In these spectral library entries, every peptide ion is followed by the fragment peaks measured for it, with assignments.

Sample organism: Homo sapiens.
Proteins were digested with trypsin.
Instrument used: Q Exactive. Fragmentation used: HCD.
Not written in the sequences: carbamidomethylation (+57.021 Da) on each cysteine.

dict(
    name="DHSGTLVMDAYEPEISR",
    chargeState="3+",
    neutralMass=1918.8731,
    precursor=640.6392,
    peak_list=[(136.077,5376,"Y immonium"),(147.115,3496),(175.121,1357,"y1"),(197.131,1445),(215.142,2078),(217.096,1749),(234.127,901),(244.092,1564),(245.090,2080),(246.184,1694),(247.078,1783),(262.118,4592),(263.126,1241),(267.113,901),(272.173,1155),(293.114,981),(301.174,1840,"y5^2"),(345.218,1777),(346.144,1158,"internal VMD"),(368.162,1063),(374.131,1506),(375.235,1337,"y3"),(391.164,4136),(431.178,924),(441.221,977),(459.233,2141,"internal LVMD"),(498.207,888,"b5"),(504.272,965,"y4"),(530.254,1127),(533.232,1316),(589.317,1387),(593.281,1941,"b6-H2O"),(594.307,1045),(601.336,10000,"y5"),(611.287,3198,"b6"),(622.324,1118),(631.349,1246),(688.391,1838),(692.357,862),(710.354,4536,"b7"),(718.378,945),(729.300,977),(730.383,2996,"y6"),(731.372,1152),(772.361,1096),(775.427,8838),(778.393,938),(798.496,1017),(841.397,945,"b8"),(888.515,3271),(890.484,970),(893.441,3733,"y7"),(933.488,1056),(934.497,1062),(956.422,2144,"b9"),(964.481,1232,"y8"),(1017.544,3022),(1018.548,3108),(1019.511,1061),(1027.471,2422,"b10"),(1028.455,1411),(1036.507,1068),(1037.487,1022),(1079.504,1368,"y9")]
)
Assignment confidence: almost certain, 99%

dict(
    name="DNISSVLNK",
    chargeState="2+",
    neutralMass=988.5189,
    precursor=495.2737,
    peak_list=[(70.066,5376),(72.082,2440,"V immonium"),(74.061,717),(84.045,909),(84.082,1420,"K-NH3 immonium"),(86.097,9004,"L/I immonium"),(88.040,2192,"a1"),(102.056,859),(110.072,2532),(120.082,2240),(127.088,513),(129.104,4316,"y1-H2O"),(130.087,674,"y1-NH3"),(136.077,2793),(147.115,1910,"y1"),(175.121,1633),(183.116,641),(183.151,3550),(185.057,1670),(187.111,646),(192.104,2832),(195.041,720),(200.140,587),(201.125,851),(202.086,1804,"a2"),(209.095,533),(211.146,1996),(212.070,1464,"b2-H2O"),(212.928,616),(213.051,1707,"b2-NH3"),(221.132,518),(226.122,746),(228.135,643),(230.080,10000,"b2"),(237.126,3652),(244.131,643,"y2-NH3"),(256.133,826,"internal SSV-H2O"),(261.158,3076,"y2"),(265.122,1042),(274.142,987,"internal SSV"),(280.132,592),(282.182,712),(298.146,1653),(343.164,517,"b3"),(364.230,4426),(374.244,1992,"y3"),(387.226,585,"internal ISSV"),(413.169,749,"b4-NH3"),(416.259,645),(428.291,751),(446.276,1034),(473.309,591,"y4"),(487.262,557),(500.298,1760),(517.317,5698),(560.349,2206,"y5"),(612.392,611),(628.387,619),(629.349,623),(630.398,3420),(647.378,5254,"y6"),(727.456,6680),(741.468,499),(760.461,1744,"y7")]
)
Assignment confidence: almost certain, 99%

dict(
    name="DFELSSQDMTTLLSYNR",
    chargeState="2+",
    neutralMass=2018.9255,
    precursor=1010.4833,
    peak_list=[(157.135,575),(175.121,1310,"y1"),(181.100,1376),(185.130,1003),(235.110,2314,"a2"),(263.105,2332,"b2"),(292.132,3191),(297.123,547),(345.229,1655),(348.198,1044),(363.171,571),(365.224,1030),(392.149,2700,"b3"),(452.232,785,"y3"),(458.315,2330),(459.325,847),(476.252,573),(505.245,635),(513.198,701),(539.262,2502,"y4"),(573.346,1081),(592.255,932,"b5"),(627.314,515),(652.344,1573,"y5"),(704.387,1276),(765.415,735,"y6"),(817.476,1764),(818.472,1775),(819.439,810),(827.917,757),(828.408,630),(866.477,958,"y7"),(867.459,575),(916.540,847),(917.519,880),(954.486,635),(967.509,1205,"y8"),(1001.484,531,"precursor-H2O^2"),(1098.562,1349,"y9"),(1142.653,6538),(1143.634,10000),(1144.608,3484),(1145.570,875),(1213.601,1677,"y10"),(1243.695,1851),(1244.690,3333),(1245.669,1368),(1341.667,1317,"y11"),(1358.731,2057),(1359.716,3984),(1360.698,1659),(1428.723,2052),(1429.570,1394),(1430.671,533),(1487.750,1492),(1515.688,2610,"y13"),(1526.756,698),(1527.740,696),(1543.774,2344),(1544.760,6836),(1546.733,911),(1628.761,587),(1655.781,765),(1672.816,609)]
)
Assignment confidence: almost certain, 99%

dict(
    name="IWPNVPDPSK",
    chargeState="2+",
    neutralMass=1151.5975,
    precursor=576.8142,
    peak_list=[(84.046,676),(84.082,1067,"K-NH3 immonium"),(86.097,10000,"L/I immonium"),(101.072,459),(102.056,881),(104.054,760),(110.072,1159),(115.088,333),(116.072,320),(120.082,1610),(129.103,1722,"y1-H2O"),(130.087,572,"y1-NH3"),(131.083,416),(136.078,971),(141.104,2786),(143.120,1011),(147.115,1393,"y1"),(157.099,333),(157.134,327),(159.092,385,"W immonium"),(169.135,339),(171.114,1100),(173.130,524),(175.121,1061),(185.095,379),(187.086,589),(189.089,418),(197.130,440),(201.126,628),(212.108,1107),(215.143,1377),(216.143,454),(226.121,526),(243.137,1322),(244.136,621),(270.183,345),(272.178,1824,"a2"),(300.175,954,"b2"),(311.175,994,"internal PNV"),(312.165,389),(314.175,1268,"y3-NH3"),(331.201,1573,"y3"),(355.067,618),(412.258,435),(413.256,400),(418.231,334,"y8-H2O^2"),(427.233,731,"y8^2"),(509.316,1083),(510.318,1379),(523.252,835),(543.284,1854,"y5"),(544.277,399),(559.280,342),(611.353,531),(629.363,667),(642.342,473,"y6"),(671.419,732),(724.444,389),(725.435,372),(756.385,364,"y7"),(786.437,356),(807.367,632),(853.451,2786,"y8"),(909.565,522)]
)
Assignment confidence: almost certain, 99%

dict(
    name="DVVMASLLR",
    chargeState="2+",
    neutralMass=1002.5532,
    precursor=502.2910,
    peak_list=[(70.066,4902),(72.082,5454,"V immonium"),(74.061,538),(84.045,1310),(84.082,1202),(86.097,10000,"L/I immonium"),(88.041,462,"a1"),(91.059,463),(101.072,725),(102.056,744),(104.054,793,"M immonium"),(110.072,1417),(120.082,6572),(129.104,2103),(130.087,593),(136.078,865),(147.114,1378),(149.046,1952),(155.084,982),(155.120,581),(167.058,2610),(173.130,676,"internal SL-CO"),(175.121,3523,"y1"),(183.115,442,"internal SL-H2O"),(187.110,8296,"a2"),(187.148,581),(197.095,586,"b2-H2O"),(201.126,745,"internal SL"),(203.126,1409),(215.105,5723,"b2"),(221.089,450),(229.119,547),(231.119,560,"internal VM"),(239.098,896),(242.153,1235),(260.200,1146),(261.204,1169),(271.180,560,"y2-NH3"),(281.054,994),(288.207,1248,"y2"),(298.142,2671),(299.065,7695),(299.139,476),(314.175,1545,"b3"),(326.140,1106),(344.980,1758),(359.036,1316),(369.271,563),(401.291,1212,"y3"),(415.040,3115),(440.337,689),(468.336,1985),(488.330,1396,"y4"),(492.767,640),(515.331,770),(548.361,1545),(559.360,4319,"y5"),(587.405,595),(615.400,962),(677.403,1959),(690.404,6260,"y6"),(788.438,615),(789.479,4609,"y7"),(791.425,600)]
)
Assignment confidence: almost certain, 99%